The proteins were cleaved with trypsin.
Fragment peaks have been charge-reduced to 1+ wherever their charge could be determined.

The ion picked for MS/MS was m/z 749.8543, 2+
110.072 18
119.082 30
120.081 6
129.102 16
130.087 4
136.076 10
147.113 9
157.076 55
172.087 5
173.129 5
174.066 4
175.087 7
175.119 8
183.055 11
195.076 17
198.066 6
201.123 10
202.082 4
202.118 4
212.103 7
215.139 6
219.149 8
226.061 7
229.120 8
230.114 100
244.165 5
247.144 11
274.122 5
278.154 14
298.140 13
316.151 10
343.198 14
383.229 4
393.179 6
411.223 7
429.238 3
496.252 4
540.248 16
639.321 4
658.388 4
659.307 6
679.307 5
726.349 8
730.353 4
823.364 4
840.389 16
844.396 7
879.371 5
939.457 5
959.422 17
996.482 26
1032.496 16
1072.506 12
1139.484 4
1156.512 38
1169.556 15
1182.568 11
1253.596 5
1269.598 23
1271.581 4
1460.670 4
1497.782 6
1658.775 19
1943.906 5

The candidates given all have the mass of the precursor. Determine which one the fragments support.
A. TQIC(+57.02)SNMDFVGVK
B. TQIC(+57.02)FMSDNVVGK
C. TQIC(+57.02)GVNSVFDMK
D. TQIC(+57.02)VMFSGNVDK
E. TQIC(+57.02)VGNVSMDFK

C; TQIC(+57.02)GVNSVFDMK.

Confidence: 99%
Peak assignments:
imm F 120.081
y1-H2O+ 129.102
y1-NH3+ 130.087
y1+ 147.113
internal NS 202.082
a2+ 202.118
b2-H2O+ 212.103
internal VF-CO 219.149
b2+ 230.114
internal VF 247.144
internal IC(+57.02) 274.122
y2+ 278.154
b3+ 343.198
y3+ 393.179
y4+ 540.248
y5+ 639.321
y6+ 726.349
y7-NH3+ 823.364
y7+ 840.389
y8+ 939.457
y9+ 996.482
y10-NH3+ 1139.484
y10+ 1156.512
y11+ 1269.598